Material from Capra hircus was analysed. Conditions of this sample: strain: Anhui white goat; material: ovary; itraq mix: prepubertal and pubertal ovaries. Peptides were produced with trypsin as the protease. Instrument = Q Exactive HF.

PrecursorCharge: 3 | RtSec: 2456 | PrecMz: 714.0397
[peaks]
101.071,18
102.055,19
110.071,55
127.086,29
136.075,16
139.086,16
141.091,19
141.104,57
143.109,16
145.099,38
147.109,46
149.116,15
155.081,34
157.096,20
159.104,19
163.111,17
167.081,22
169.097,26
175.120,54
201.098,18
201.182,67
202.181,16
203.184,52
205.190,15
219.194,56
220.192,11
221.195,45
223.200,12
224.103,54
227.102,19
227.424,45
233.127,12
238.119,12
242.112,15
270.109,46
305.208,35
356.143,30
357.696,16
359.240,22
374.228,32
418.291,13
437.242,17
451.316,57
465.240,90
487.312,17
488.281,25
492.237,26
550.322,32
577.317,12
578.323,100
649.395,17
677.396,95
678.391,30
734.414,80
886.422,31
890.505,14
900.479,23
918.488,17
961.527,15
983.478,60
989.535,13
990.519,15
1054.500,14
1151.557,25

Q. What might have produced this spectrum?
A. [+304.2054]-C[+57.0215]LVGPSAPAPGDPEELAR - very strong

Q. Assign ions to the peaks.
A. y1 +R 175.120; y3 +LA 359.240; y4 +E 488.281; y6²⁺ +PE 357.696; y8 +GD 886.422; y9 +P 983.478; y9²⁺ 492.237; y10 +A 1054.500; y11 +P 1151.557; b1 +[+304.2054]-C[+57.0215] 465.240; b2 +L 578.323; b3 +V 677.396; b4 +G 734.414; b6 +PS 918.488; b7 +A 989.535; b6-H2O 900.479; a1 437.242; a2 550.322; a3 649.395; a6 890.505; GPS-H2O internal 224.103; GPS internal 242.112; PGD internal 270.109; PEE internal 356.143; imm. E 102.055

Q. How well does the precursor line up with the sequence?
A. +1.7 ppm, based on a calculated m/z of 714.0385.

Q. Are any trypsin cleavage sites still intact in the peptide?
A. Zero.

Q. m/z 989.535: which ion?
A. The m/z 989.535 peak is b7, meaning the first 7 residues (CLVGPSA), charge 1+.

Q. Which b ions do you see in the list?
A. b1, b2, b3, b4, b6 and b7.